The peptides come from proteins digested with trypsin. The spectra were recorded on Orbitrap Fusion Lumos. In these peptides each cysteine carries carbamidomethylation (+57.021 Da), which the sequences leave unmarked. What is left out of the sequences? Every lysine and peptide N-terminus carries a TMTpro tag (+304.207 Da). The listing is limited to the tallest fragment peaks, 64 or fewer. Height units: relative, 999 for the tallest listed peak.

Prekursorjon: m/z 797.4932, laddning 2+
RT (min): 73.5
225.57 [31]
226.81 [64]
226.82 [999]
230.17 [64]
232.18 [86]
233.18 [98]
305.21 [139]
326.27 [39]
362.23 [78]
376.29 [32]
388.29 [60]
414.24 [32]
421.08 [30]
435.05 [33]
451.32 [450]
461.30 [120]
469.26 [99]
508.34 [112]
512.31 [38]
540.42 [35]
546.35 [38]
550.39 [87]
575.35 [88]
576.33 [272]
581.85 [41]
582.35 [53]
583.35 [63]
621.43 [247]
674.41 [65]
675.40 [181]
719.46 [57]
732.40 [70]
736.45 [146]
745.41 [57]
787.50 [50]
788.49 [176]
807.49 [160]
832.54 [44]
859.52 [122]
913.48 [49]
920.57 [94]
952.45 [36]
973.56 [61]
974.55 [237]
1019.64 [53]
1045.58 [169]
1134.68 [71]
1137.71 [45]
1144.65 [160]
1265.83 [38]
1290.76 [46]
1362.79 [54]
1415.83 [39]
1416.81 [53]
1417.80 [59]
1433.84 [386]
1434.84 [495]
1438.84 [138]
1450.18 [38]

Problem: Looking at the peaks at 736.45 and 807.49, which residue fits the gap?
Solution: Observed difference: 71.04. Matching residue: alanine (A). Residue mass: 71.04.

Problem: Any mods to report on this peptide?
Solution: Nope.

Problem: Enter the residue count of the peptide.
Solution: The peptide has 10 residues.

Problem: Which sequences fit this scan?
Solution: GVNVLADAVK, probability 0.99

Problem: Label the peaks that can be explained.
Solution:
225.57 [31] [?]
226.81 [64] [?]
226.82 [999] [?]
230.17 [64] [?]
232.18 [86] [?]
233.18 [98] [?]
305.21 [139] [whole tag]
326.27 [39] [?]
362.23 [78] [b1]
376.29 [32] [?]
388.29 [60] [?]
414.24 [32] [?]
421.08 [30] [?]
435.05 [33] [?]
451.32 [450] [y1]
461.30 [120] [b2]
469.26 [99] [?]
508.34 [112] [?]
512.31 [38] [?]
540.42 [35] [?]
546.35 [38] [?]
550.39 [87] [y2]
575.35 [88] [b3]
576.33 [272] [?]
581.85 [41] [?]
582.35 [53] [?]
583.35 [63] [?]
621.43 [247] [y3]
674.41 [65] [b4]
675.40 [181] [?]
719.46 [57] [?]
732.40 [70] [?]
736.45 [146] [y4]
745.41 [57] [?]
787.50 [50] [b5]
788.49 [176] [parent-H2O++]
807.49 [160] [y5]
832.54 [44] [?]
859.52 [122] [?]
913.48 [49] [?]
920.57 [94] [y6]
952.45 [36] [?]
973.56 [61] [b7]
974.55 [237] [?]
1019.64 [53] [y7]
1045.58 [169] [?]
1134.68 [71] [?]
1137.71 [45] [?]
1144.65 [160] [?]
1265.83 [38] [?]
1290.76 [46] [?]
1362.79 [54] [?]
1415.83 [39] [?]
1416.81 [53] [?]
1417.80 [59] [?]
1433.84 [386] [?]
1434.84 [495] [?]
1438.84 [138] [?]
1450.18 [38] [?]

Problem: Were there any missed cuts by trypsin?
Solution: No.